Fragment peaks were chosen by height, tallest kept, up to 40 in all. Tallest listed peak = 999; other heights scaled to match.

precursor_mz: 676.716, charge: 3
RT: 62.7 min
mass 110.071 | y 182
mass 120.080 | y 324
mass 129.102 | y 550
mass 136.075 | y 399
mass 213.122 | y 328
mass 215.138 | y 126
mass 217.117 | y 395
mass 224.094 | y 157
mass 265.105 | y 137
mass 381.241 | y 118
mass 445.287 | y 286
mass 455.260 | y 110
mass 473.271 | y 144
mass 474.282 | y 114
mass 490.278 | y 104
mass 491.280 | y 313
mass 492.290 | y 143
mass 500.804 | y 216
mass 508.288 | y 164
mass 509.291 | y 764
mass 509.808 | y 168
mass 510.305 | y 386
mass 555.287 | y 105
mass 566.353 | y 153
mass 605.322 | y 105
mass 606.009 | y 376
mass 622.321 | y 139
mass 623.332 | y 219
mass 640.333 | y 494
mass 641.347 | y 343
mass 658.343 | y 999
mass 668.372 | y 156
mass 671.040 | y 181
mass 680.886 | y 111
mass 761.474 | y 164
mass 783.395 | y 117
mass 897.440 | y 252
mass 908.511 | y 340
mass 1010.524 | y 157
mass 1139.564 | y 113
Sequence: (ac)-ALKRIHKELNDLARDPP
How sure: 0.98
Other candidates: none
Mods: acetylation on the N-terminus
Elemental formula: C89H150N28O26
Monoisotopic mass: 2027.1276 Da
Matched intensity: 33%
Bonds covered: 8 of 16
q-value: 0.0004
Source protein: Ubiquitin-conjugating enzyme E2 D2 (UBE2D2, P62837)
Location: 2-18
Taxon: Homo sapiens
Measured neutral mass: 2027.126 Da
Peak labels:
| m/z | ion |
|---|---|
| 110.07 | immonium H |
| 213.12 | y2 |
| 381.24 | b6++ |
| 445.29 | b7++ |
| 500.80 | b8-H2O++ |
| 508.29 | internal IHKE |
| 509.81 | b8++ |
| 555.29 | y5 |
| 566.35 | b9++ |
| 668.37 | y6 |
| 671.04 | precursor-NH3+++ |
| 680.89 | b11++ |
| 761.47 | b6 |
| 783.40 | y7 |
| 897.44 | y8 |
| 908.51 | b15++ |
| 1010.52 | y9 |
| 1139.56 | y10 |

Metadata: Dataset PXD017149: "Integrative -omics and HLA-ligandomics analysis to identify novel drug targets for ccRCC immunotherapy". Biological source: Homo sapiens. Experimental condition: material: tumor tissue; clinical group: clear cell renal cell carcinoma; extract: HLA class II peptides (Tü39 and L243 immunoprecipitation). No protease digestion was performed before the peptides were measured. Which instrument and fragmentation? LTQ Orbitrap and HCD.